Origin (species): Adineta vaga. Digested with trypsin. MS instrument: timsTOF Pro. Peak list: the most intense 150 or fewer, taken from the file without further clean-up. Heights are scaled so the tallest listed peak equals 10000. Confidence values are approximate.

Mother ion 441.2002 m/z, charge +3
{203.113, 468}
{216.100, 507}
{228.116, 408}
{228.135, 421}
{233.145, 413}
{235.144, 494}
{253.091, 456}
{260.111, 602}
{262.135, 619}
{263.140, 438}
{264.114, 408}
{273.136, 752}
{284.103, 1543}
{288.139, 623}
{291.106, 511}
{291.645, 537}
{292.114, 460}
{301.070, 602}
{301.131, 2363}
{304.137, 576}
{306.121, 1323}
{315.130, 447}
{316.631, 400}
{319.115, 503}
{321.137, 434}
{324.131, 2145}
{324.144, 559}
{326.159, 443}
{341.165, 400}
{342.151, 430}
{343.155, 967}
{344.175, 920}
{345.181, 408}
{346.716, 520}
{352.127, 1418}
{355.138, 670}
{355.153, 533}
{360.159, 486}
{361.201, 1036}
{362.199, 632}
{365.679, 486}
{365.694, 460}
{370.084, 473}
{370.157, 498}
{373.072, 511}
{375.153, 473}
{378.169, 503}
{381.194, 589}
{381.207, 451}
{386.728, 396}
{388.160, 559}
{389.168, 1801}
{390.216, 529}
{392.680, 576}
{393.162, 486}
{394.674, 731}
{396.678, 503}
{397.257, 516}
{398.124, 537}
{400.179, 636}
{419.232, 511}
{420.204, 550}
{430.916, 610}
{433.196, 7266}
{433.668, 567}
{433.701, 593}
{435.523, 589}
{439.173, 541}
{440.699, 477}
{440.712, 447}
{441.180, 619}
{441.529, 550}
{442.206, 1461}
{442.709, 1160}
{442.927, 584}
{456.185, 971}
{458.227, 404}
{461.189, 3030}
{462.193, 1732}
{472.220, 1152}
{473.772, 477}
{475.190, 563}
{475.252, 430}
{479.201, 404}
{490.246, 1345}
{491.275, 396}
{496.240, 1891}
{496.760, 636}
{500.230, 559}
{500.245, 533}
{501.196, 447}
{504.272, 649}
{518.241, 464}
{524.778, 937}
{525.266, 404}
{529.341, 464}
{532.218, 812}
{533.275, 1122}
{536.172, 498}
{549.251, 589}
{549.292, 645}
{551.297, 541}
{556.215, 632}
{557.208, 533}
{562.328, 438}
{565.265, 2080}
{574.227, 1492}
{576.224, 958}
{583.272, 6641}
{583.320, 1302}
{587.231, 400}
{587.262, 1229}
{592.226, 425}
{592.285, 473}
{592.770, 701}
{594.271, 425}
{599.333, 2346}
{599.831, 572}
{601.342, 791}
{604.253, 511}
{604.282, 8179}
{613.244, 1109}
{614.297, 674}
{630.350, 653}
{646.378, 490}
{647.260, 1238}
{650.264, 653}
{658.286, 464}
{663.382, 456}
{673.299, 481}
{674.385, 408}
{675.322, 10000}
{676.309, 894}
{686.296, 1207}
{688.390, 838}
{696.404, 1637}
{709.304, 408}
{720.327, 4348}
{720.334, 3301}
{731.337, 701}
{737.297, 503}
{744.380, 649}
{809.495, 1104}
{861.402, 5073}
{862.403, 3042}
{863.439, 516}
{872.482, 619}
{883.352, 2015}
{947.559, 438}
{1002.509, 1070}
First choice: HDAHWANEWR 0.99
Share of listed intensity explained: 33%
Backbone bonds with an ion: 8 of 9
Source protein: Carboxylic ester hydrolase (EDS130_LOCUS29810, A0A814ZCL5)
Precursor neutral mass: 1320.579 Da
Ion assignments: 253.091 is b2, 306.121 is b3-H2O, 315.130 is b5-H2O^2, 324.131 is b3, 324.144 is b5^2, 344.175 is y2-NH3, 345.181 is y2-NH3 iso1, 361.201 is y2, 433.196 is a4, 435.523 is p-NH3^3, 461.189 is b4, 462.193 is b4 iso1, 490.246 is y3, 587.262 is y4-NH3, 592.770 is y9^2, 604.282 is y4, 647.260 is b5, 658.286 is y5-NH3, 675.322 is y5, 861.402 is y6, 862.403 is y6 iso1